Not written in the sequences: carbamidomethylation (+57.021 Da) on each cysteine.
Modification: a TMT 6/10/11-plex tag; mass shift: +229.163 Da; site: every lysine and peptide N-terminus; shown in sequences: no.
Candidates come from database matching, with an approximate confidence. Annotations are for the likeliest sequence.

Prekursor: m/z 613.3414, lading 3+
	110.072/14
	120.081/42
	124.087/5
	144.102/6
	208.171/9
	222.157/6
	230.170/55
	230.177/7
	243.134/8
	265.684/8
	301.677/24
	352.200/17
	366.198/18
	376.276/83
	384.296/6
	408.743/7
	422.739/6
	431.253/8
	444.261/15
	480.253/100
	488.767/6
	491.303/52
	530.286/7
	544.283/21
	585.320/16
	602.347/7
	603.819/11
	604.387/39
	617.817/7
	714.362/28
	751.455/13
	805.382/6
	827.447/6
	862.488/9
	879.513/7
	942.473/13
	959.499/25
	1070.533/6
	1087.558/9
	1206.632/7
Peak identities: 376.276 -> y1 +K, 491.303 -> y2 +D, 604.387 -> y3 +L, 751.455 -> y4 +F, 879.513 -> y5 +Q, 602.347 -> b3 +TRD, 301.677 -> b3++, 366.198 -> b4++ +E, 422.739 -> b5++ +L, 959.499 -> b6 +D, 480.253 -> b6++, 1087.558 -> b7 +Q, 544.283 -> b7++, 617.817 -> b8++ +F, 862.488 -> y5-NH3, 431.253 -> y5-H2O++, 488.767 -> y6-H2O++, 585.320 -> b3-NH3, 714.362 -> b4-NH3, 827.447 -> b5-NH3, 942.473 -> b6-NH3, 1070.533 -> b7-NH3, 243.134 -> EL internal, 120.081 -> imm. F, 230.170 -> cleaved tag
Possible sequences:
1. TRDELDQFLDK	99%
Modifications: only the fixed ones
Monoisotopic mass: 1836.9987 Da
Precursor neutral mass: 1837.002 Da
Order not shown by the fragments: T1-D3

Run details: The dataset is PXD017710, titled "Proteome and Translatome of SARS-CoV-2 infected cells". Sample origin: Homo sapiens. Sample details: run type: fraction series; material: cells; fraction: 3. The proteins underwent trypsin digestion. Instrument: Q Exactive HF; fragmentation: HCD.